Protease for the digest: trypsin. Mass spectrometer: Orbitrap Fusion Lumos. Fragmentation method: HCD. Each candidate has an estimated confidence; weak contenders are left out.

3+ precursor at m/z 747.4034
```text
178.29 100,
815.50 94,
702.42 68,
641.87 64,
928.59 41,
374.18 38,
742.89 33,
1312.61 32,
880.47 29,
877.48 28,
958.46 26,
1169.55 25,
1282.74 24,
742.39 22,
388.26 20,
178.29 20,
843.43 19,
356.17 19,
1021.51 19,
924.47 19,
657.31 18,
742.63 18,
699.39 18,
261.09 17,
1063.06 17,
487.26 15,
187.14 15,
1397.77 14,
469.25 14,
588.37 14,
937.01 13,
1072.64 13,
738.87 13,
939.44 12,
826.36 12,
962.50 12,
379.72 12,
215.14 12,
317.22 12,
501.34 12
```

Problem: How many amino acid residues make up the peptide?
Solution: It contains 21 residues.

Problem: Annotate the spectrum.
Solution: 317.22 = y(3) +AVK, 388.26 = y(4) +A, 501.34 = y(5) +L, 588.37 = y(6) +S, 702.42 = y(7) +N, 815.50 = y(8) +L, 928.59 = y(9) +L, 1282.74 = y(12) +PNE[Methyl], 641.87 = y(12)++, 1397.77 = y(13) +D, 699.39 = y(13)++, 877.48 = y(17)++, 261.09 = b(2) +EM, 374.18 = b(3) +L, 487.26 = b(4) +I, 843.43 = b(8), 958.46 = b(9) +D, 1169.55 = b(11) +PN, 1312.61 = b(12) +E[Methyl], 356.17 = b(3)-H2O, 469.25 = b(4)-H2O

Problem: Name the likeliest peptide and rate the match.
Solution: EMLIADGIDPNE[Methyl]LLNSLAAVK
Reliability: fairly high

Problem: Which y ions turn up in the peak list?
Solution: y3, y4, y5, y6, y7, y8, y9, y12, y13 and y17.

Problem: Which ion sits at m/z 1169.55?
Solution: m/z 1169.55 represents b(11), namely the first 11 residues (EMLIADGIDPN), charge 1+.

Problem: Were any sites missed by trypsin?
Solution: Missed cleavages: none.

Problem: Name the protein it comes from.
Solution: DNA-binding protein H-NS (hns, P0ACG0), residues 63 to 83.